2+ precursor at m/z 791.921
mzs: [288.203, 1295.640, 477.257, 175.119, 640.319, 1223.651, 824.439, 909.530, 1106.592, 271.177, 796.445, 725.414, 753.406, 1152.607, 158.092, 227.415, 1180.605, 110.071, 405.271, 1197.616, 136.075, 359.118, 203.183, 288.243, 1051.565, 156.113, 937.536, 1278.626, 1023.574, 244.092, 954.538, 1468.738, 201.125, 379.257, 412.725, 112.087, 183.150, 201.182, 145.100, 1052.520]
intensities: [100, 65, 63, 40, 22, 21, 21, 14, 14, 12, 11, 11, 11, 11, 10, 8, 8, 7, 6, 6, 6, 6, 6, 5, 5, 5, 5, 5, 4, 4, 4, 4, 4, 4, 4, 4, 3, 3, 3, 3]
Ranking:
1) (+304.21)-D(+57.02)YIALNEDLR - tentative
2) (+304.21)-D(+57.02)YLALNEDLR - doubtful
These differ only by I and L, which have the same mass.
Precursor neutral mass: 1581.827 Da
Peak assignments (first sequence): y(2) = 288.203 | b(8) = 1295.640 | b(1) = 477.257 | y(1) = 175.119 | b(2) = 640.319 | b(4) = 824.439 | a(5) = 909.530 | y(9) = 1106.592 | y(2)-NH3 = 271.177 | a(4) = 796.445 | a(3) = 725.414 | b(3) = 753.406 | y(1)-NH3 = 158.092 | b(7) = 1180.605 | Imm-Y = 136.075 | int(NED) = 359.118 | b(6) = 1051.565 | b(5) = 937.536 | b(8)-NH3 = 1278.626 | a(6) = 1023.574 | int(NE) = 244.092 | Imm-R-NH3 = 112.087

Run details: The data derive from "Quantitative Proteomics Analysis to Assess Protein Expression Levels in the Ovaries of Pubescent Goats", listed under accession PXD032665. The biological material was derived from Capra hircus. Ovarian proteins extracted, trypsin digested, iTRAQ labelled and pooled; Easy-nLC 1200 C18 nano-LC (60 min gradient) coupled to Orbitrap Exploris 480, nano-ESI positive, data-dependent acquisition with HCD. Conditions of this sample: strain: Anhui white goat; material: ovary; itraq mix: prepubertal and pubertal ovaries. The protein sample was treated with trypsin for digestion.